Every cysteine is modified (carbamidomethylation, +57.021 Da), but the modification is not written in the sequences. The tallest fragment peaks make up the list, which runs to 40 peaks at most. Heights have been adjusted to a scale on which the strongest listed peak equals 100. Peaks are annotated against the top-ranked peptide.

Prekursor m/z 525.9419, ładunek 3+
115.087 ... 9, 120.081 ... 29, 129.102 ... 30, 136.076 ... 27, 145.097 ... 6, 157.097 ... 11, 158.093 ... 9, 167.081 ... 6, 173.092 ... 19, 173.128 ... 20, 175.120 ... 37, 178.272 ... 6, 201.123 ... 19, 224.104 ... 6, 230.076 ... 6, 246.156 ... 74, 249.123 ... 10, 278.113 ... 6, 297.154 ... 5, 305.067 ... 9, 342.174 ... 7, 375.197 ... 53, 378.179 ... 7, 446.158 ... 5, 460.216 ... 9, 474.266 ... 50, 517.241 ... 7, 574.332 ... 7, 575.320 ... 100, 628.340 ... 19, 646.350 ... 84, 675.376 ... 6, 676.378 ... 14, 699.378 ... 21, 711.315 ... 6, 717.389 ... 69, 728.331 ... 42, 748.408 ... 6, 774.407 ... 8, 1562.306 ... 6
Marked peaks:
a2 129.102
Imm-Y 136.076
internal-AT-28 145.097
b2 157.097
y1-17 158.093
internal-AT 173.092
internal-SL-28 173.128
y1 175.120
internal-SL 201.123
y2 246.156
internal-NY 278.113
b4 342.174
y3 375.197
y4 474.266
y5 575.320
y6-18 628.340
y6 646.350
y7-18 699.378
y7 717.389
b8-18 728.331
ID: VGANYGPSLAATVEAR
Chance of being right: 0.99
Runners-up: none found
PTMs: none; Precursor error: -0.9 ppm; Share of listed intensity explained: 81%; Backbone bonds with an ion: 9 of 15; Residues whose order the peaks leave open: V1-G2, A3-N4, Y5-L9

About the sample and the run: Organism(s): Verticillium dahliae JR2. Sample conditions: strain: JR2; material: mycelium; medium: potato dextrose medium; time: 5 days growth; extract: GFP-Trap pull-down eluate. Protease for the digest: trypsin. Instrument | Q Exactive HF. Multiply charged fragments may be listed at their singly charged m/z, since the data were charge-deconvoluted.